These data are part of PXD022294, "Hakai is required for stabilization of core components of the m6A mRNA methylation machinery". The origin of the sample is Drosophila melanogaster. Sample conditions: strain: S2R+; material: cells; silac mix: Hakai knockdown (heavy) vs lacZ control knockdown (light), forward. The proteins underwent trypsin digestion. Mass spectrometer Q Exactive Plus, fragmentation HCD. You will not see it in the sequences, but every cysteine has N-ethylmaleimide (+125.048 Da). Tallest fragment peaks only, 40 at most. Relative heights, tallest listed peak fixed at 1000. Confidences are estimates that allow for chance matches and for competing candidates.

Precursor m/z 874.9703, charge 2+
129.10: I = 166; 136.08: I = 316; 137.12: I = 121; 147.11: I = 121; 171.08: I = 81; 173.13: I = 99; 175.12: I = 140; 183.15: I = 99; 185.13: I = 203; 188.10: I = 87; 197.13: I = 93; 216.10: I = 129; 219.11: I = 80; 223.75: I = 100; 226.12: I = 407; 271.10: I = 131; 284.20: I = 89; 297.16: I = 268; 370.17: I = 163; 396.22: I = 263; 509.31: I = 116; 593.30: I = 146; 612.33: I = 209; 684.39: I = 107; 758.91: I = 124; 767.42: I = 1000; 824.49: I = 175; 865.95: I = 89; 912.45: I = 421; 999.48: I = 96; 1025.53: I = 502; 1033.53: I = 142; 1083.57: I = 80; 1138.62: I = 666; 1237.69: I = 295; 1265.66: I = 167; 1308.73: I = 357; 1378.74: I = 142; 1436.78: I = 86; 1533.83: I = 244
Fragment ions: 185.13 [y1], 188.10 [a2], 216.10 [b2], 226.12 [int. PQ], 284.20 [int. AVL], 297.16 [int. PQA], 396.22 [int. PQAV], 509.31 [int. PQAVL], 593.30 [b6-H2O], 684.39 [y6], 758.91 [y13-NH3²⁺], 767.42 [y13²⁺], 912.45 [y7], 1025.53 [y8], 1138.62 [y9], 1237.69 [y10], 1308.73 [y11], 1436.78 [y12], 1533.83 [y13]
Leading candidate: NTPQAVLLCTDVLAR(+10.01)
Estimated probability: 99%
Modified residues: a heavy SILAC label on R15; Calculated mass: 1747.9166 Da; Precursor error: +5.4 ppm; Matched intensity: 66%; Cleavages seen: 9 of 14; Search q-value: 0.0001; From protein: Probable ATP-dependent RNA helicase DDX55 homolog (CG9630, Q9VHU1); Residues: 315-329; Measured neutral mass: 1747.926 Da; Order not shown by the fragments: N1-T2, T10-A14